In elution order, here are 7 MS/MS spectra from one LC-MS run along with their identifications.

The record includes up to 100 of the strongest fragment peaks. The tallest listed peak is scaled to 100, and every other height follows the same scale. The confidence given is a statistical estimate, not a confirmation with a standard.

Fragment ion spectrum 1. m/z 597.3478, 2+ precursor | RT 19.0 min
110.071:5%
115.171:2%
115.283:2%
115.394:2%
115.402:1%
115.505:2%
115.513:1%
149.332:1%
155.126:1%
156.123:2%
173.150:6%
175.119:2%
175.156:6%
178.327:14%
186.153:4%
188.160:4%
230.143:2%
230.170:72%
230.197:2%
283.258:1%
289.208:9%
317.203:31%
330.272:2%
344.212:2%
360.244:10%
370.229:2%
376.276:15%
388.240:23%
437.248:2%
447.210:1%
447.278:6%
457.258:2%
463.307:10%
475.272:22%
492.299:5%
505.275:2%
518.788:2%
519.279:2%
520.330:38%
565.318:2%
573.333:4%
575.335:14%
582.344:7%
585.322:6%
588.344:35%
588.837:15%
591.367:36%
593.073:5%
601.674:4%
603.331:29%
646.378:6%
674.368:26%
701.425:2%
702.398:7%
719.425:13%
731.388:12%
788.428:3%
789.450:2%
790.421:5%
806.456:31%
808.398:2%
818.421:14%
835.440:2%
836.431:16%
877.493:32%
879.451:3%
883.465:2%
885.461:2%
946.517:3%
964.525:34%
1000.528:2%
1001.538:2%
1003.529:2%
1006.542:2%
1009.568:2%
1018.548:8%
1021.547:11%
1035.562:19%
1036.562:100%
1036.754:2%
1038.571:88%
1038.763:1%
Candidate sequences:
  (+229.16)-SASQAGSK(+229.16), probability 99%
Precursor error: -0.6 ppm
Protein match: Centromere protein V (CENPV, Q7Z7K6)
Neutral mass: 1192.681 Da
Matched peaks:
| m/z | ion |
|---|---|
| 230.170 | whole tag |
| 289.208 | a1 |
| 317.203 | b1 |
| 360.244 | a2 |
| 370.229 | b2-H2O |
| 376.276 | y1 |
| 388.240 | b2 |
| 447.278 | a3 |
| 457.258 | b3-H2O |
| 463.307 | y2 |
| 475.272 | b3 |
| 520.330 | y3 |
| 575.335 | a4 |
| 585.322 | b4-H2O |
| 588.344 | precursor-H2O^2 |
| 588.837 | precursor-NH3^2 |
| 591.367 | y4 |
| 603.331 | b4 |
| 646.378 | a5 |
| 674.368 | b5 |
| 702.398 | y5-NH3 |
| 719.425 | y5 |
| 731.388 | b6 |
| 806.456 | y6 |
| 818.421 | b7 |
| 877.493 | y7 |

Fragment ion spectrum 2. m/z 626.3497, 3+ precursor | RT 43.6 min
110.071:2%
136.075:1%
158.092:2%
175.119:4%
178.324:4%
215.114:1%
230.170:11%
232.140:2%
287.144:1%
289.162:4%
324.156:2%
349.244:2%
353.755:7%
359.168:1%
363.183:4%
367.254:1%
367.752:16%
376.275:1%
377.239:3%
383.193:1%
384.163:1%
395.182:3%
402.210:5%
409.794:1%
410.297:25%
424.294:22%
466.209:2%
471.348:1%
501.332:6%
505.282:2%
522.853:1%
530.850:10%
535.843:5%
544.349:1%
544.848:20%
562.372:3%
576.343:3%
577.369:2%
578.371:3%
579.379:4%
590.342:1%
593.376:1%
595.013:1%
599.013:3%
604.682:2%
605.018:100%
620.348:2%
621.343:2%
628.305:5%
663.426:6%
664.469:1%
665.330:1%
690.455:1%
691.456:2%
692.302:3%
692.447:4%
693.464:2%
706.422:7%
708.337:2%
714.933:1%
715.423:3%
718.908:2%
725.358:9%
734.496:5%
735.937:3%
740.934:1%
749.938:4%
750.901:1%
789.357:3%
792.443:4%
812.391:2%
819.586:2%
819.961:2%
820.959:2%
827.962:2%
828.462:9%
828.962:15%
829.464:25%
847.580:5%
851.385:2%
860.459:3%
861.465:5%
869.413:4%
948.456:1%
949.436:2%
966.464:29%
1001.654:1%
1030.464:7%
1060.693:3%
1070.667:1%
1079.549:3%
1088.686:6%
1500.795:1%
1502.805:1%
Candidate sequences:
  (+229.16)-FK(+229.16)IPGSPPESM(+15.99)GR, probability 99%
Precursor error: -0.5 ppm
Protein match: Rab GDP dissociation inhibitor beta (GDI2, P50395)
Neutral mass: 1876.027 Da
Matched peaks:
| m/z | ion |
|---|---|
| 158.092 | y1-NH3 |
| 175.119 | y1 |
| 215.114 | y2-NH3 |
| 230.170 | whole tag |
| 232.140 | y2 |
| 324.156 | int. PPE |
| 349.244 | a1 |
| 363.183 | y7-CH4SO^2 |
| 367.752 | b2^2 |
| 377.239 | b1 |
| 395.182 | y7^2 |
| 402.210 | y4-CH4SO |
| 424.294 | b3^2 |
| 466.209 | y4 |
| 501.332 | b5^2 |
| 535.843 | b6-H2O^2 |
| 544.848 | b6^2 |
| 593.376 | b7^2 |
| 605.018 | precursor-CH4SO^3 |
| 620.348 | precursor-H2O^3 |
| 628.305 | y6-CH4SO |
| 692.302 | y6 |
| 706.422 | b9^2 |
| 718.908 | y12-CH4SO^2 |
| 725.358 | y7-CH4SO |
| 734.496 | b2 |
| 740.934 | b10-H2O^2 |
| 749.938 | b10^2 |
| 750.901 | y12^2 |
| 789.357 | y7 |
| 812.391 | y8-CH4SO |
| 819.586 | a3 |
| 847.580 | b3 |
| 869.413 | y9-CH4SO |
| 966.464 | y10-CH4SO |
| 1001.654 | b5 |
| 1030.464 | y10 |
| 1060.693 | a6 |
| 1070.667 | b6-H2O |
| 1079.549 | y11-CH4SO |
| 1088.686 | b6 |
| 1500.795 | y12 |

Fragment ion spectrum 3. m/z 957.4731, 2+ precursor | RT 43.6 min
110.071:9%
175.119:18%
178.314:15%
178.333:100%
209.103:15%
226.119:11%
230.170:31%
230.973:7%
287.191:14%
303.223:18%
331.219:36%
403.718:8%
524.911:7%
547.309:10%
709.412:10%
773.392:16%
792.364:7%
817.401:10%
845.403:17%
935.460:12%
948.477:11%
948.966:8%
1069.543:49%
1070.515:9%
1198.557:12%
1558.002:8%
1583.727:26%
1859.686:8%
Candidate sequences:
  (+229.16)-TPQC(+57.02)EPQAPEMLQR, probability 90%
Precursor error: -1.1 ppm
Protein match: Nuclear factor NF-kappa-B p100 subunit (NFKB2, Q00653)
Neutral mass: 1912.932 Da
Matched peaks:
| m/z | ion |
|---|---|
| 175.119 | y1 |
| 226.119 | int. PQ |
| 230.170 | whole tag |
| 303.223 | a1 |
| 331.219 | b1 |
| 547.309 | y4 |
| 773.392 | y6 |
| 792.364 | y13^2 |
| 817.401 | a5 |
| 845.403 | b5 |
| 948.477 | precursor-H2O^2 |
| 948.966 | precursor-NH3^2 |
| 1069.543 | y9 |
| 1070.515 | b7 |
| 1583.727 | y13 |

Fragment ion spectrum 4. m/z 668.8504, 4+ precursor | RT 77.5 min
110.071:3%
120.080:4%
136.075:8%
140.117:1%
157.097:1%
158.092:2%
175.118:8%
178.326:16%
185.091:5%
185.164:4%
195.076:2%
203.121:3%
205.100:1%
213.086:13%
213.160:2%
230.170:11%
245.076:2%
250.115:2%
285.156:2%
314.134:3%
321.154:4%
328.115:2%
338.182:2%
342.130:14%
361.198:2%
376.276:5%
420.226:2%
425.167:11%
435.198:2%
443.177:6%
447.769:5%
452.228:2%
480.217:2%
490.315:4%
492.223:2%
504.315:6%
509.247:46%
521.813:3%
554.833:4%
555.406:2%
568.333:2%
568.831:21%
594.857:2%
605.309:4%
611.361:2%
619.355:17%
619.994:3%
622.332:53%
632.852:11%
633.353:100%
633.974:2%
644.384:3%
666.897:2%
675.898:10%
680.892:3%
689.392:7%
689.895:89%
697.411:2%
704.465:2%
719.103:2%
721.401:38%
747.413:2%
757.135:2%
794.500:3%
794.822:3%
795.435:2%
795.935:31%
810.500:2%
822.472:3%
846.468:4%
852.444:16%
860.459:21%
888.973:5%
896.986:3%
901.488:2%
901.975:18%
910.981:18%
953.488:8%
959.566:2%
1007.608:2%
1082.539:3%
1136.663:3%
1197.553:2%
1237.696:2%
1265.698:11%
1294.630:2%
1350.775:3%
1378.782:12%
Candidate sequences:
  (+229.16)-K(+229.16)C(+57.02)FIEEIPDETMVIGNYR, probability 99%
Precursor error: -1.1 ppm
Protein match: Transmembrane emp24 domain-containing protein 9 (TMED9, Q9BVK6)
Neutral mass: 2671.372 Da
Matched peaks:
| m/z | ion |
|---|---|
| 120.080 | immonium F |
| 136.075 | immonium Y |
| 158.092 | y1-NH3 |
| 175.118 | y1 |
| 185.091 | int. PD-CO |
| 185.164 | int. VI-CO |
| 213.086 | int. PD |
| 213.160 | int. VI |
| 230.170 | whole tag |
| 245.076 | int. DE |
| 285.156 | int. IGN |
| 321.154 | y2-NH3 |
| 338.182 | y2 |
| 342.130 | int. PDE |
| 435.198 | y3-NH3 |
| 443.177 | int. PDET |
| 447.769 | b3^2 |
| 452.228 | y3 |
| 492.223 | y4-NH3 |
| 504.315 | b4^2 |
| 509.247 | y4 |
| 568.831 | b5^2 |
| 605.309 | y5-NH3 |
| 622.332 | y5 |
| 633.353 | b6^2 |
| 680.892 | b7-H2O^2 |
| 689.895 | b7^2 |
| 721.401 | y6 |
| 795.935 | b9^2 |
| 852.444 | y7 |
| 860.459 | b10^2 |
| 901.975 | b11-H2O^2 |
| 910.981 | b11^2 |
| 953.488 | y8 |
| 1007.608 | b4 |
| 1082.539 | y9 |
| 1136.663 | b5 |
| 1197.553 | y10 |
| 1237.696 | a6 |
| 1265.698 | b6 |
| 1378.782 | b7 |

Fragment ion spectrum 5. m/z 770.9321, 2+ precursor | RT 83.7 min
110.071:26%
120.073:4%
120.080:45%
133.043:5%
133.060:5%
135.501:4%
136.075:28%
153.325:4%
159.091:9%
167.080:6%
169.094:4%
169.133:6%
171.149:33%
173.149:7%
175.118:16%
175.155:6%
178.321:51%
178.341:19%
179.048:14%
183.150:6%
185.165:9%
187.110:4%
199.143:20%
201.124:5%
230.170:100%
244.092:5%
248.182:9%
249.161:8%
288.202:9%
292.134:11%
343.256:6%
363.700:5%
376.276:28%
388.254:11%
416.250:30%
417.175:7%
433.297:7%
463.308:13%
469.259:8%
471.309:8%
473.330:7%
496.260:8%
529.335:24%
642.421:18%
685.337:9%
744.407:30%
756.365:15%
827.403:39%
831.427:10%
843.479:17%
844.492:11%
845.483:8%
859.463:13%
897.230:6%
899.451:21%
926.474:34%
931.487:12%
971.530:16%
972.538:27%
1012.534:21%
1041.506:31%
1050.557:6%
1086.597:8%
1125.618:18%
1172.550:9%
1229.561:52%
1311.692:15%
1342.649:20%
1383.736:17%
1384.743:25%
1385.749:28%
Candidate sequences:
  (+229.16)-WLLEC(+57.02)FSK(+229.16), probability 99%
Precursor error: -1.9 ppm
Protein match: DNA topoisomerase 2-binding protein 1 (TOPBP1, Q92547)
Neutral mass: 1539.850 Da
Matched peaks:
| m/z | ion |
|---|---|
| 120.080 | immonium F |
| 133.043 | immonium C(cam) |
| 159.091 | immonium W |
| 230.170 | whole tag |
| 376.276 | y1 |
| 388.254 | a1 |
| 416.250 | b1 |
| 463.308 | y2 |
| 529.335 | b2 |
| 642.421 | b3 |
| 899.451 | y5 |
| 931.487 | b5 |
| 1012.534 | y6 |
| 1125.618 | y7 |

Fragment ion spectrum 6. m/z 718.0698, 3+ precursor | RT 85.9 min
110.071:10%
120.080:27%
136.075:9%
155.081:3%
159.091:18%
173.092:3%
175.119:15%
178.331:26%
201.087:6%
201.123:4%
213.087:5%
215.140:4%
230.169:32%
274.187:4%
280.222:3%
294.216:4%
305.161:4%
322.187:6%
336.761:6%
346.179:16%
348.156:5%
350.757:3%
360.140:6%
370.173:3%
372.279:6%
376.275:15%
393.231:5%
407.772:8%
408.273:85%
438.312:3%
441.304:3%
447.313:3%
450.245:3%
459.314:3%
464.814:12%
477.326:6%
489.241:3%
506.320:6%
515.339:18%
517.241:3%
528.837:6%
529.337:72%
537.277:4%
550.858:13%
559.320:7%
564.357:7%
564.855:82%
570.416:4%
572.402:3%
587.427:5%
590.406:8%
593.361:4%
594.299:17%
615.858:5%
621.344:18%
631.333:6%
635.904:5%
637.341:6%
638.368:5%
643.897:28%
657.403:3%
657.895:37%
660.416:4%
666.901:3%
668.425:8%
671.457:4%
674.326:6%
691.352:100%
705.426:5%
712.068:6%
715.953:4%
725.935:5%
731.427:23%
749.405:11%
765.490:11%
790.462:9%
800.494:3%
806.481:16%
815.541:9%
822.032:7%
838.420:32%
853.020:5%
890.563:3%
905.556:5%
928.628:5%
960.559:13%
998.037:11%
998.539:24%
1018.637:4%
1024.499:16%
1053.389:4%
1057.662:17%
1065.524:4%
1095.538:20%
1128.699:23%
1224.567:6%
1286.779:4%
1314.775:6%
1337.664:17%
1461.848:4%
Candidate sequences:
  (+229.16)-K(+229.16)LDLEAWFPGSGAFR, probability 99%
Precursor error: -0.3 ppm
Protein match: Serine--tRNA ligase, cytoplasmic (SARS1, P49591)
Neutral mass: 2151.188 Da
Matched peaks:
| m/z | ion |
|---|---|
| 120.080 | immonium F |
| 155.081 | int. PG |
| 159.091 | immonium W |
| 173.092 | int. EA-CO |
| 175.119 | y1 |
| 201.087 | int. EA |
| 230.169 | whole tag |
| 294.216 | b1^2 |
| 305.161 | y2-NH3 |
| 322.187 | y2 |
| 346.179 | y7^2 |
| 350.757 | b2^2 |
| 370.173 | int. PGSGA |
| 408.273 | b3^2 |
| 450.245 | y4 |
| 464.814 | b4^2 |
| 517.241 | int. PGSGAF |
| 529.337 | b5^2 |
| 537.277 | y5 |
| 564.855 | b6^2 |
| 587.427 | b1 |
| 594.299 | y6 |
| 657.895 | b7^2 |
| 674.326 | y7-NH3 |
| 691.352 | y7 |
| 712.068 | precursor-H2O^3 |
| 731.427 | b8^2 |
| 815.541 | b3 |
| 838.420 | y8 |
| 928.628 | b4 |
| 1024.499 | y9 |
| 1057.662 | b5 |
| 1095.538 | y10 |
| 1128.699 | b6 |
| 1224.567 | y11 |
| 1286.779 | a7 |
| 1314.775 | b7 |
| 1337.664 | y12 |
| 1461.848 | b8 |
Likely co-fragmented peptide: (+229.16)-YLDQM(+15.99)EDLYEDFHIVK(+229.16)LPLLPHEVR [z=5] - y2 274.187, b2 506.320, b3 621.344, y5 637.341, b4 749.405, y8 960.559

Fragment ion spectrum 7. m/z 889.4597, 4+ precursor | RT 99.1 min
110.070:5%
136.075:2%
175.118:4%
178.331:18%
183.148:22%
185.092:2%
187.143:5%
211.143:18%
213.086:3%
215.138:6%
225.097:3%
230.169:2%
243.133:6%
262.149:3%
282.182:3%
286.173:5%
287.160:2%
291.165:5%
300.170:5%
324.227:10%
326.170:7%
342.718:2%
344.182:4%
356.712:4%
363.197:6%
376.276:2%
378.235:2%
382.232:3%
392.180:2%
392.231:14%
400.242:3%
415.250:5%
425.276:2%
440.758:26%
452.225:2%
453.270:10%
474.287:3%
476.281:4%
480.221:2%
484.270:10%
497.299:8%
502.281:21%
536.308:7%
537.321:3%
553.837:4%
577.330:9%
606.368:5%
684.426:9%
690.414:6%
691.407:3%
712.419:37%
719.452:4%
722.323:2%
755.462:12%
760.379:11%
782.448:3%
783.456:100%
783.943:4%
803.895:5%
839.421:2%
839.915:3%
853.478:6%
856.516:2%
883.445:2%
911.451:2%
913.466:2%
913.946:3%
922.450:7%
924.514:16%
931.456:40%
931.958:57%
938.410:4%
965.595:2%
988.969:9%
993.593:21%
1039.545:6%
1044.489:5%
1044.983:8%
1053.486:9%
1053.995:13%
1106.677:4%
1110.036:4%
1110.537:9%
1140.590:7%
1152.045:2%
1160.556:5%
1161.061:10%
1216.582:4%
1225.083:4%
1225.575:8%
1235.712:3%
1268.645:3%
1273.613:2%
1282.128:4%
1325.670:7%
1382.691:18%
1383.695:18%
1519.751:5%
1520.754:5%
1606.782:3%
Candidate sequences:
  (+229.16)-GQSPLAPLLETLEDPSASHGGQTDAYLTLTSR, probability 99%
Precursor error: -0.2 ppm
Protein match: Telomere-associated protein RIF1 (RIF1, Q5UIP0)
Neutral mass: 3553.810 Da
Matched peaks:
| m/z | ion |
|---|---|
| 110.070 | immonium H |
| 136.075 | immonium Y |
| 175.118 | y1 |
| 183.148 | int. PL-CO |
| 185.092 | int. SP |
| 187.143 | int. TL-CO |
| 211.143 | int. PL |
| 213.086 | int. DP |
| 215.138 | int. TL |
| 225.097 | int. SH |
| 230.169 | whole tag |
| 243.133 | int. LE |
| 262.149 | y2 |
| 282.182 | int. PLA |
| 324.227 | int. PLL |
| 326.170 | int. LET-H2O |
| 344.182 | int. LET |
| 363.197 | y3 |
| 415.250 | b2 |
| 453.270 | int. PLLE |
| 474.287 | a3 |
| 476.281 | y4 |
| 480.221 | int. PSASH |
| 484.270 | b3-H2O |
| 502.281 | b3 |
| 577.330 | y5 |
| 684.426 | a5 |
| 690.414 | y6 |
| 712.419 | b5 |
| 755.462 | a6 |
| 760.379 | y14^2 |
| 783.456 | b6 |
| 803.895 | y15^2 |
| 839.421 | y16^2 |
| 839.915 | y16^2 M+1 |
| 853.478 | y7 |
| 922.450 | y18-H2O^2 |
| 924.514 | y8 |
| 931.456 | y18^2 |
| 931.958 | y18^2 M+1 |
| 965.595 | a8 |
| 988.969 | y19^2 |
| 993.593 | b8 |
| 1039.545 | y9 |
| 1044.489 | y20-H2O^2 |
| 1044.983 | y20-NH3^2 |
| 1053.486 | y20^2 |
| 1053.995 | y20^2 M+1 |
| 1106.677 | b9 |
| 1110.036 | y21^2 |
| 1110.537 | y21^2 M+1 |
| 1140.590 | y10 |
| 1152.045 | y22-NH3^2 |
| 1160.556 | y22^2 |
| 1161.061 | y22^2 M+1 |
| 1225.083 | y23^2 |
| 1225.575 | y23^2 M+1 |
| 1235.712 | b10 |
| 1268.645 | y11 |
| 1325.670 | y12 |
| 1382.691 | y13 |
| 1383.695 | y13 M+1 |
| 1519.751 | y14 |
| 1520.754 | y14 M+1 |
| 1606.782 | y15 |

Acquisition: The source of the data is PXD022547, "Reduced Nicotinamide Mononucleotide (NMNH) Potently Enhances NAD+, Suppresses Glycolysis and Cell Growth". Organism(s): Homo sapiens. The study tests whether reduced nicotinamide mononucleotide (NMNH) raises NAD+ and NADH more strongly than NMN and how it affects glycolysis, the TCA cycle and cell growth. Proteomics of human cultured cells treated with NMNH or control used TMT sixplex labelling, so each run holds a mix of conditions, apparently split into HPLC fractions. Conditions of this sample: material: cultured cells. The proteins had been digested by trypsin. Instrument: Orbitrap Fusion Lumos (fragmentation by HCD).